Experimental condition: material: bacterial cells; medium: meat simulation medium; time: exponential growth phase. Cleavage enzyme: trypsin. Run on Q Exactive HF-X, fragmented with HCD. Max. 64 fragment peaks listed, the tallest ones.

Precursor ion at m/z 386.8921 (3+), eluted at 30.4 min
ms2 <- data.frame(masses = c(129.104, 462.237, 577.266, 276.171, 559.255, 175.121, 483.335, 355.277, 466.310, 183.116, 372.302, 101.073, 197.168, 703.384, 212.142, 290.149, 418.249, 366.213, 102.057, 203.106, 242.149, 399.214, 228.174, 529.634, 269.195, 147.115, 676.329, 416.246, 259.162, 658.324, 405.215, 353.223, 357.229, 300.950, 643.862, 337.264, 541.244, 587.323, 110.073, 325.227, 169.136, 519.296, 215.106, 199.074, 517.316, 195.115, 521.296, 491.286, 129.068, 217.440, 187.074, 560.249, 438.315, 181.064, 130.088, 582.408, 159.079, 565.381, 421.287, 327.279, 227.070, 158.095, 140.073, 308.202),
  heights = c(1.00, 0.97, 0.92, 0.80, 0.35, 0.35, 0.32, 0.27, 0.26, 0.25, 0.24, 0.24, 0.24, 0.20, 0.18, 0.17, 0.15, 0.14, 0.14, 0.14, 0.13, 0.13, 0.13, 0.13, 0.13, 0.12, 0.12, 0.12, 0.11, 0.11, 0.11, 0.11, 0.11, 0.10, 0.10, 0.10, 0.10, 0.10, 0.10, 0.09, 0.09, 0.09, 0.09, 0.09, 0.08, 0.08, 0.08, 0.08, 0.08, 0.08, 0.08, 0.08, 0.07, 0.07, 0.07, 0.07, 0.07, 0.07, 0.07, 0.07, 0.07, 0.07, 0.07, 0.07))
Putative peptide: KIIQVDGETR
Confidence: 99%
Molecular formula: C49H87N15O17
Monoisotopic mass: 1157.6404 Da
Explained intensity: 50%
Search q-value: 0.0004
Protein match: DNA-binding protein (CKN69_10545, A0A7Z8CXD5)
Species: Carnobacterium divergens
Precursor neutral mass: 1157.654 Da
Order not shown by the fragments: K1-I3
Peak annotations:
* 101.073 = immonium Q
* 102.057 = immonium E
* 158.095 = y1-NH3+
* 159.079 = int(GE-CO)
* 169.136 = b3-H2O++
* 175.121 = y1+
* 187.074 = int(GE)
* 215.106 = int(VD)
* 276.171 = y2+
* 327.279 = a3+
* 337.264 = b3-H2O+
* 355.277 = b3+
* 405.215 = y3+
* 462.237 = y4+
* 466.310 = b4-NH3+
* 483.335 = b4+
* 559.255 = y5-H2O+
* 565.381 = b5-NH3+
* 577.266 = y5+
* 582.408 = b5+
* 658.324 = y6-H2O+
* 676.329 = y6+